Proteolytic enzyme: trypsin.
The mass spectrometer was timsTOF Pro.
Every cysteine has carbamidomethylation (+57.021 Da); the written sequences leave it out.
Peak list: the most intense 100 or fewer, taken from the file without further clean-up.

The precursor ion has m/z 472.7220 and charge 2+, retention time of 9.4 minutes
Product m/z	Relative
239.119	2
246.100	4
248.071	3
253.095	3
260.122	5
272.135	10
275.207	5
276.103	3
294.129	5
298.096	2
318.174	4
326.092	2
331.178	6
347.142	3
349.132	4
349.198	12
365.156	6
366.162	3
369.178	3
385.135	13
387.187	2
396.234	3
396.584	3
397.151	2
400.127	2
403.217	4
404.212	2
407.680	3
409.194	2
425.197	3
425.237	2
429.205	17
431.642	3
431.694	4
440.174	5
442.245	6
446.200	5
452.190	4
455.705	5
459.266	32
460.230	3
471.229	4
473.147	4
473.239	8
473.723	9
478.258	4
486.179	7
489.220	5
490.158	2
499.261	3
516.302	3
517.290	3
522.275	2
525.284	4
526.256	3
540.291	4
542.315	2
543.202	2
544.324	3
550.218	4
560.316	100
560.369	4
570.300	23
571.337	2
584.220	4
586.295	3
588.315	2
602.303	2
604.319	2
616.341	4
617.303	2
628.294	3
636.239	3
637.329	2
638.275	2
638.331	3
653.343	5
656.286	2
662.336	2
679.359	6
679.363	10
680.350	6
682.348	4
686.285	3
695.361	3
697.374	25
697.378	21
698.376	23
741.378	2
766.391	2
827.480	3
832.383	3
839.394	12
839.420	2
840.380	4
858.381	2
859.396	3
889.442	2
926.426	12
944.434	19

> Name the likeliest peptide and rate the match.
SCHTGINR
Conf.: 99%

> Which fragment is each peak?
| m/z | ion |
|---|---|
| 459.266 | y4 |
| 560.316 | y5 +T |
| 697.374 | y6 +H |
| 349.198 | y6(2+) |
| 429.205 | y7(2+) +C |
| 248.071 | b2 +SC |
| 385.135 | b3 +H |
| 486.179 | b4 +T |
| 543.202 | b5 +G |
| 656.286 | b6 +I |
| 272.135 | y2-17 |
| 442.245 | y4-17 |
| 542.315 | y5-18 |
| 679.363 | y6-18 |
| 680.350 | y6-17 |
| 839.394 | y7-18 |
| 840.380 | y7-17 |
| 638.275 | b6-18 |
| 628.294 | a6 |
| 298.096 | internal CH |

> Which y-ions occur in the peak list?
y4, y5, y6 and y7.

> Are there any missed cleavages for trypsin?
Missed sites: 0.

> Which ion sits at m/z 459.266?
m/z 459.266 corresponds to y4, i.e. the last 4 residues (GINR), charge 1+.

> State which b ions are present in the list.
b2, b3, b4, b5 and b6.